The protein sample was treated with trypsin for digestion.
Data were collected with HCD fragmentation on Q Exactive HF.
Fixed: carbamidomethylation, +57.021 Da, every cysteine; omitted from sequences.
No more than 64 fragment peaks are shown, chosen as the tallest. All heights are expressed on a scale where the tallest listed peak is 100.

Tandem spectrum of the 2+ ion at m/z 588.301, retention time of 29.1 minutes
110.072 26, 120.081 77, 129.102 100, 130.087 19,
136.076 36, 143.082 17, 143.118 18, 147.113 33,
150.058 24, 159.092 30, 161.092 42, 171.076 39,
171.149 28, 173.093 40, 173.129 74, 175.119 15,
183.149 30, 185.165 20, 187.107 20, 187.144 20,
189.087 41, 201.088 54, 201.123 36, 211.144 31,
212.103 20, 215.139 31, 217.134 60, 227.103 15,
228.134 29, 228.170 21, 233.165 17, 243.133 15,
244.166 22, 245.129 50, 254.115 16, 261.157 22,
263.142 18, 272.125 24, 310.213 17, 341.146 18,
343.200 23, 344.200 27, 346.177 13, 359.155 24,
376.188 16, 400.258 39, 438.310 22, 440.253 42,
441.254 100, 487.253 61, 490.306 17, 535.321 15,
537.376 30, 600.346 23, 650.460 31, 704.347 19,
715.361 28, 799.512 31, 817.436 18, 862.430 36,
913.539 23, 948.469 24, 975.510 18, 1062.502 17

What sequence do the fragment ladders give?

Precursor: m/z 588.301; charge: 2+; neutral mass: 1174.587 Da.

y ions in order from the C-terminus, measured from water plus a proton (19.018):
y1 147.113: +128.095 = K
y2 261.157: +114.044 = N
y4 487.253: +226.096 = tentatively E + P, order unknown
y5 600.346: +113.093 = L/I
y6 715.361: +115.015 = D
y7 862.430: +147.069 = F
y8 975.510: +113.080 = L/I
Taking the last y ion from MH+ leaves 200.08 = tentatively A + E, order unknown

Together the steps give <gap 200.08>LFDL<gap 226.096>NK, with each open stretch written as its mass. L = Leu or Ile.

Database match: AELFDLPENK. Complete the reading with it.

- AE: calculated 200.080, observed 200.08
- PE: calculated 226.095, observed 226.096
Calculated mass 1174.587 Da; observed 1174.587 Da.

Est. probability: 99%
Fragment assignments: 129.102 is y1-H2O; 120.081 is imm. F; 487.253 is y4; 201.088 is b2; 173.093 is a2; 862.430 is y7; 147.113 is y1; 715.361 is y6; 600.346 is y5; 261.157 is y2; 130.087 is y1-NH3; 975.510 is y8; 341.146 is int(PEN); 376.188 is int(LFD)